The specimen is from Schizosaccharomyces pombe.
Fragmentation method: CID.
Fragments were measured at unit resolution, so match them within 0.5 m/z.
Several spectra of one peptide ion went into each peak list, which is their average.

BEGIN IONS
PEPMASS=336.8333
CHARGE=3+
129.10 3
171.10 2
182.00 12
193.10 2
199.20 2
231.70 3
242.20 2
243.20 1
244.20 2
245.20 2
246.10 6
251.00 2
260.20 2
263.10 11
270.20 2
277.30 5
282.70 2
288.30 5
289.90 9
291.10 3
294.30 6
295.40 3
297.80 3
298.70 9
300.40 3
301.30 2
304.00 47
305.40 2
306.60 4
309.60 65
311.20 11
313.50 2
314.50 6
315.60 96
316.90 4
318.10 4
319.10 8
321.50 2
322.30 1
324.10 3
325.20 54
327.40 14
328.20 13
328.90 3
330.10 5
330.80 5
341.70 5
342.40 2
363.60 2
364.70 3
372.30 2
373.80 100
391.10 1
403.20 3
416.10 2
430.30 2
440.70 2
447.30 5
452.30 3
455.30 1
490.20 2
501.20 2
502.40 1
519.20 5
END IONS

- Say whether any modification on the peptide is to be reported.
  Yes, modified as follows: oxidation on M2 and oxidation on M6.

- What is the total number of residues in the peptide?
  It has 9 residues.

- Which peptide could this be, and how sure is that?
  DM[+15.9949]AGVM[+15.9949]KPK
Confidence: almost certain

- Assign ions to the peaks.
  263.10: b2
298.70: y8 3+
309.60: y5 2+
319.10: b6 2+
372.30: y3
373.80: y7 2+
519.20: y4

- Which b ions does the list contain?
  b2 and b6.

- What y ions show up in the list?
  y3, y4, y5, y7 and y8.

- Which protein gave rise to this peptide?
  Pyruvate carboxylase (pyr1, Q9UUE1), residues 748 to 756.

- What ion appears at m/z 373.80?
  The annotation at m/z 373.80 is y7 2+, which stands for the last 7 residues (AGVMKPK), charge 2+.